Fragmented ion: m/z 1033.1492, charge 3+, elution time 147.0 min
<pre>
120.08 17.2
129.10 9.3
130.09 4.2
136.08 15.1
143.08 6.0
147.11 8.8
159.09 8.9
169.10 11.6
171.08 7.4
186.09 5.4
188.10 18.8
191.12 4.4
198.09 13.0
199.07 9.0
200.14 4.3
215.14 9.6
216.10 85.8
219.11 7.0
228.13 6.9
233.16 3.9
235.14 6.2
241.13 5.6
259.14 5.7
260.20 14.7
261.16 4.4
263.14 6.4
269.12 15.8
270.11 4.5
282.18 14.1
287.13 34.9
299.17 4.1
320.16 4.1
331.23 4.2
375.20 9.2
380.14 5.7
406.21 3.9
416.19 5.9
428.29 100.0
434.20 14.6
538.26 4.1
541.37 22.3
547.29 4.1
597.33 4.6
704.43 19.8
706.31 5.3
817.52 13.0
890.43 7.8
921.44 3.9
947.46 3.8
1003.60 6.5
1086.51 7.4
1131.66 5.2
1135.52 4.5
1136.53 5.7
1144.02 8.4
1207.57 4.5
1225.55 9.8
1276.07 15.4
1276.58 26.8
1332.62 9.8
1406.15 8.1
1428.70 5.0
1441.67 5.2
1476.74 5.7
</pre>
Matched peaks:
* 147.11 = y1
* 260.20 = y2
* 331.23 = y3
* 428.29 = y4
* 541.37 = y5
* 704.43 = y6
* 817.52 = y7
* 1003.60 = y8
* 1131.66 = y9
* 1476.74 = y12
* 947.46 = y16²⁺
* 1086.51 = y18²⁺
* 1144.02 = y19²⁺
* 1225.55 = y20²⁺
* 1276.07 = y21²⁺
* 1332.62 = y22²⁺
* 1406.15 = y23²⁺
* 1441.67 = y24²⁺
* 216.10 = b2
* 287.13 = b3
* 434.20 = b4
* 547.29 = b5
* 129.10 = y1-H2O
* 130.09 = y1-NH3
* 198.09 = b2-H2O
* 199.07 = b2-NH3
* 269.12 = b3-H2O
* 270.11 = b3-NH3
* 416.19 = b4-H2O
* 188.10 = a2
* 259.14 = a3
* 406.21 = a4
* 169.10 = internal-PA
* 191.12 = internal-AF-CO
* 215.14 = internal-LT
* 219.11 = internal-AF
* 233.16 = internal-FL-CO
* 261.16 = internal-FL
* 282.18 = internal-LPA
* 320.16 = internal-TAF
* 380.14 = internal-TYD
* 120.08 = immonium F
* 136.08 = immonium Y
* 159.09 = immonium W
* 1276.58 = y21²⁺ iso1
Leading candidate: NTAFLTYDYDDSSKDDDQWLYLPALK
Chance of being right: 0.99
PTMs: none
Monoisotopic mass: 3096.4240 Da
Explained intensity: 85%
Precursor neutral mass: 3096.426 Da
Residues the ladder does not order: N1-T2, Y9-D10, D11-K14

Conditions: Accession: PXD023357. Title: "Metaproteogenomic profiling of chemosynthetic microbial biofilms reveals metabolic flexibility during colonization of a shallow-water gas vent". Sample details: organism: microbial mat metagenome (Epsilon- and Gammaproteobacteria); material: filamentous microbial biofilm; setting: shallow-water marine gas vent, about 3 m depth; extract: total protein, Laemmli buffer and urea, in-gel trypsin digest; method: label-free nanoLC-MS/MS, C18, Q Exactive HF, data-dependent acquisition. Proteins were proteolysed with trypsin.